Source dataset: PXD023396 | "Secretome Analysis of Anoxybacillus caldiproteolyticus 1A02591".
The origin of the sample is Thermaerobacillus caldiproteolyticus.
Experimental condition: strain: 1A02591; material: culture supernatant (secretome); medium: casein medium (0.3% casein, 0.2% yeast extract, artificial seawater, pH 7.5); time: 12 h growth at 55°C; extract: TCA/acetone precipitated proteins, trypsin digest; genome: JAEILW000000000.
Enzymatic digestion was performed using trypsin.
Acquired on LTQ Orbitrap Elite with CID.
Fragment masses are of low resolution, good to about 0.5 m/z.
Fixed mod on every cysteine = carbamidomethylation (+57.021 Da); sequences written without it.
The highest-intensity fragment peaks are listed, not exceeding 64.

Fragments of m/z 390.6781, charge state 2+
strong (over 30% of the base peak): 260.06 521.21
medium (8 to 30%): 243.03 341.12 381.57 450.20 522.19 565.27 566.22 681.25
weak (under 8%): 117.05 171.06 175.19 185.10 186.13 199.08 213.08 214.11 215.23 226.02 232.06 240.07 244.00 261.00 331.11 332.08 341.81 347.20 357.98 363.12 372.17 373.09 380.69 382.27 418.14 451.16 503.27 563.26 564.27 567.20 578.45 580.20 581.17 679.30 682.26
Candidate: VCASGMR
Confidence in the match: confident, 98%
Runners-up: none close
Formula: C29H53N11O10S2 | Mass error: -0.2 ppm | Share of listed intensity explained: 72% | Bonds covered: 4 of 6 | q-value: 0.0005 | From protein: acetyl-CoA C-acetyltransferase (HNR31_001210, A0A7V9Z5R7) | Location: 87-93 | Organism: Thermaerobacillus caldiproteolyticus | Precursor neutral mass: 779.342 Da | Stretches of unproven order: G5-R7
Identified fragments: 363.12 = y3, 450.20 = y4, 521.21 = y5, 681.25 = y6, 341.12 = y6^2+, 260.06 = b2, 331.11 = b3, 418.14 = b4, 243.03 = b2-NH3, 232.06 = a2, 381.57 = prec-H2O^2+, 451.16 = y4 13C, 522.19 = y5 13C, 682.26 = y6 13C